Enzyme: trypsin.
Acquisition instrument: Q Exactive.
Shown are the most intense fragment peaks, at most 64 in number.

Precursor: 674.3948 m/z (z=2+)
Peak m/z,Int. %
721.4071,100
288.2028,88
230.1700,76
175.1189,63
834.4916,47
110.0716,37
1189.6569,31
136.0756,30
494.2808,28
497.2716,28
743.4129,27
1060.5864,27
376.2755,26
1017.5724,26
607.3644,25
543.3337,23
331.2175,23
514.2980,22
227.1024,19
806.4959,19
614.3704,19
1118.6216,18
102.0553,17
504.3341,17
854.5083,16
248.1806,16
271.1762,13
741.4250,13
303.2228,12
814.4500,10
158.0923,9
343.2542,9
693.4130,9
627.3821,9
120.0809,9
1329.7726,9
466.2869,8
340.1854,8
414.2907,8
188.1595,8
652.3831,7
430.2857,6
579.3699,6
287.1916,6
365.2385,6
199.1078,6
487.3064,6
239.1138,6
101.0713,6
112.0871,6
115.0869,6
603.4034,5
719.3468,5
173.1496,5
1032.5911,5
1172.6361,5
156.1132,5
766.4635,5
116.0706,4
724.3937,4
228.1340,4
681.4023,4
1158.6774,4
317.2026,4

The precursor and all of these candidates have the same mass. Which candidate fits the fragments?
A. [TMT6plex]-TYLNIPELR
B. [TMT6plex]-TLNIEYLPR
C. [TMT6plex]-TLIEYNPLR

A, which is [TMT6plex]-TYLNIPELR.

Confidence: secure, 99%
Fragment assignments: 102.0553 [immonium E] | 112.0871 [immonium R-NH3] | 136.0756 [immonium Y] | 158.0923 [y1-NH3] | 175.1189 [y1] | 199.1078 [internal PE-CO] | 227.1024 [internal PE] | 228.1340 [internal LN] | 230.1700 [tag ion] | 271.1762 [y2-NH3] | 288.2028 [y2] | 303.2228 [a1] | 331.2175 [b1] | 340.1854 [internal IPE] | 466.2869 [a2] | 494.2808 [b2] | 497.2716 [y4-NH3] | 514.2980 [y4] | 579.3699 [a3] | 607.3644 [b3] | 627.3821 [y5] | 693.4130 [a4] | 721.4071 [b4] | 724.3937 [y6-NH3] | 741.4250 [y6] | 806.4959 [a5] | 834.4916 [b5] | 854.5083 [y7] | 1017.5724 [y8] | 1032.5911 [a7] | 1060.5864 [b7]